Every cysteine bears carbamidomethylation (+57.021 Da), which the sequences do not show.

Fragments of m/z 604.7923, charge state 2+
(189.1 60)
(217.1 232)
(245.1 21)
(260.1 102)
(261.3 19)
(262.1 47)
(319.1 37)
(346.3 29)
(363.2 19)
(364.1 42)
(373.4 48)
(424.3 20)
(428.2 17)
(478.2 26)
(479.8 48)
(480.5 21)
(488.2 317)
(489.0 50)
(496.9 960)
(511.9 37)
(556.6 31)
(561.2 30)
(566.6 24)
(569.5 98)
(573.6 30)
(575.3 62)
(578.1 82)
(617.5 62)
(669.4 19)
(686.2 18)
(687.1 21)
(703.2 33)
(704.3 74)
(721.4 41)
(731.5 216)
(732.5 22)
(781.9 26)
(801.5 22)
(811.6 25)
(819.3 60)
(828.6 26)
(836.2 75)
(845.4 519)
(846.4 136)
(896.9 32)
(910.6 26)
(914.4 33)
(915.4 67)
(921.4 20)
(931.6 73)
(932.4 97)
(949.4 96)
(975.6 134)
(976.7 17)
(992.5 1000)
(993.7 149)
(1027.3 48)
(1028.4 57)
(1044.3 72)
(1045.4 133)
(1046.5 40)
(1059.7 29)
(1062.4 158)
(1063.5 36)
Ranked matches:
1) SEFNNEDIIK - 0.99
Molecular formula: C52H81N13O20; Explained intensity: 82%; Backbone bonds with an ion: 8 of 9; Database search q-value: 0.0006; Taxon: Bacillus subtilis; Neutral mass: 1207.570 Da; Specificity: one end was not made by the enzyme; Residues the ladder does not order: S1-E2
Matched peaks: 992.5 (y8); 496.9 (y8(2+)); 845.4 (y7); 488.2 (y4); 217.1 (b2); 731.5 (y6); 1062.4 (b9); 993.7 (y8+i); 846.4 (y7+i); 975.6 (y8-NH3); 1045.4 (b9-NH3); 260.1 (y2); 932.4 (b8-NH3); 949.4 (b8); 836.2 (b7); 704.3 (b6-NH3); 1044.3 (b9-H2O); 575.3 (b5-NH3); 617.5 (y5); 189.1 (a2); 819.3 (b7-NH3); 489.0 (y4+i); 373.4 (y3); 364.1 (b3); 721.4 (b6); 1046.5 (b9-NH3+i); 1063.5 (b9+i); 703.2 (b6-H2O); 478.2 (b4); 732.5 (y6+i); 921.4 (a8); 976.7 (y8-NH3+i)

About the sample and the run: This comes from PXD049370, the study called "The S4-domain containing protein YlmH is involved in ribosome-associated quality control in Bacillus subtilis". Sampled organism(s): Bacillus subtilis subsp. subtilis str. 168. Proteolytic enzyme: trypsin. The experiment used Q Exactive Plus as its mass spectrometer. Fragment masses are of low resolution, good to about 0.5 m/z.